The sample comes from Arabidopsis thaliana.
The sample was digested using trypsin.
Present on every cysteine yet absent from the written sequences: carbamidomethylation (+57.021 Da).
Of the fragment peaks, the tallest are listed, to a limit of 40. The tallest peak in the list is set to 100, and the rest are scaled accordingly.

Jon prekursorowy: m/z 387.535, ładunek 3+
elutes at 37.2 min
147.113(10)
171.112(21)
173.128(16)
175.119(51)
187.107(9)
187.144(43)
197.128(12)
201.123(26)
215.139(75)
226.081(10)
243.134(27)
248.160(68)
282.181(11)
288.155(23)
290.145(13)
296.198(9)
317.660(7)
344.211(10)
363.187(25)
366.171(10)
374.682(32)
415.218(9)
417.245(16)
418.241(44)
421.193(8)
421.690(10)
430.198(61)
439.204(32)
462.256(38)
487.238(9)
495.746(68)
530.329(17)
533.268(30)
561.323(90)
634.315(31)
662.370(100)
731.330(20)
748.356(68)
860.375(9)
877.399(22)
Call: GLLENTDKDR
Confidence: 99%
PTMs: none
Formula: C47H81N15O19
Calculated mass: 1159.5833 Da
Intensity explained: 52%
Backbone bonds with an ion: 8 of 9
Measured neutral mass: 1159.583 Da
Specificity: one end was not made by the enzyme
Order not fixed by the main ion series: G1-L2
Ion assignments: 215.139 internal-LE-CO; 748.356 y6+; 495.746 y8++; 430.198 y7-H2O++; 175.119 y1+; 418.241 y3+; 374.682 y6++; 439.204 y7++; 634.315 y5+; 533.268 y4+; 243.134 internal-LE; 877.399 y7+; 171.112 b2+; 731.330 y6-NH3+; 290.145 y2+; 366.171 y6-NH3++; 860.375 y7-NH3+; 317.660 y5++